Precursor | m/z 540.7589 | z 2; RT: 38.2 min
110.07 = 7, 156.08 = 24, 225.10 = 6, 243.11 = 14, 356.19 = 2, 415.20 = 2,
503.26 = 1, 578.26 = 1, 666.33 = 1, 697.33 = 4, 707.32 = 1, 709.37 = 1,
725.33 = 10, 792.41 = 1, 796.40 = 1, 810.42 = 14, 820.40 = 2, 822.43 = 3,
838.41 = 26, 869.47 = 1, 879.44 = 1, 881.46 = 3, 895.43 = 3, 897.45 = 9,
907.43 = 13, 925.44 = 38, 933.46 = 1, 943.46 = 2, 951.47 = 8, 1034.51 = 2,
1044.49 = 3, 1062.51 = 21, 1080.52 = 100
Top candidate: EERYFISH
How sure: 99%
Formula: C49H69N13O15; Theoretical neutral mass: 1079.5036 Da; Intensity explained: 88%; Cleavages seen: 7 of 7; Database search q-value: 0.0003; Observed mass: 1079.503 Da
Fragment ions: 156.08 y1, 243.11 y2, 356.19 y3, 503.26 y4, 666.33 y5, 822.43 y6, 951.47 y7, 415.20 b3, 578.26 b4, 725.33 b5, 838.41 b6, 925.44 b7, 225.10 y2-H2O, 933.46 y7-H2O, 707.32 b5-H2O, 820.40 b6-H2O, 907.43 b7-H2O, 697.33 a5, 810.42 a6, 897.45 a7, 1080.52 parent, 110.07 H immonium

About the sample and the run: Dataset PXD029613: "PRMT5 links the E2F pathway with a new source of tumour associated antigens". Sample source (organism): Homo sapiens. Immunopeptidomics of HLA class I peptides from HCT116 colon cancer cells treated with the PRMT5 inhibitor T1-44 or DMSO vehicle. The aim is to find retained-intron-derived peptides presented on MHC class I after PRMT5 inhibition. Digestion: none; peptides measured without protease treatment. Spectra from Orbitrap Fusion Lumos.